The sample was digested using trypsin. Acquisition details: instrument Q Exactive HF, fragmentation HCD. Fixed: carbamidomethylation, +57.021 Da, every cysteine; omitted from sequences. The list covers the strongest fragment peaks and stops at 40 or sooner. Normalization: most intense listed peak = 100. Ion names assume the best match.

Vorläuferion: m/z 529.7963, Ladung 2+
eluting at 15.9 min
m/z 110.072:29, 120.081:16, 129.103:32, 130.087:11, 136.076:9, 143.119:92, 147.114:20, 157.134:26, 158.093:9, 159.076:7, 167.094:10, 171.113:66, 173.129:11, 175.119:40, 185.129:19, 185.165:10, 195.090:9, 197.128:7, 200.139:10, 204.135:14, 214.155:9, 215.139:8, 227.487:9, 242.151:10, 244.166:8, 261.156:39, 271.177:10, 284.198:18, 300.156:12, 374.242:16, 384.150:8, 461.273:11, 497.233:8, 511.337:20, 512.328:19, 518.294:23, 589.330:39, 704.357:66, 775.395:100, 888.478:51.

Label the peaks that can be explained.
147.11 y1 +K; 204.14 y2 +G; 261.16 y3 +G; 374.24 y4 +I; 461.27 y5 +S; 518.29 y6 +G; 589.33 y7 +A; 704.36 y8 +D; 775.40 y9 +A; 888.48 y10 +I; 171.11 b2 +AV; 284.20 b3 +I; 129.10 y1-H2O; 130.09 y1-NH3; 143.12 a2; 157.13 int. IA-CO; 185.13 int. IA; 300.16 int. IAD

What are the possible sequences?
AVIADAGSIGGK (confidence 99%)

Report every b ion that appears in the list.
b2 and b3.

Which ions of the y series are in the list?
y1, y2, y3, y4, y5, y6, y7, y8, y9 and y10.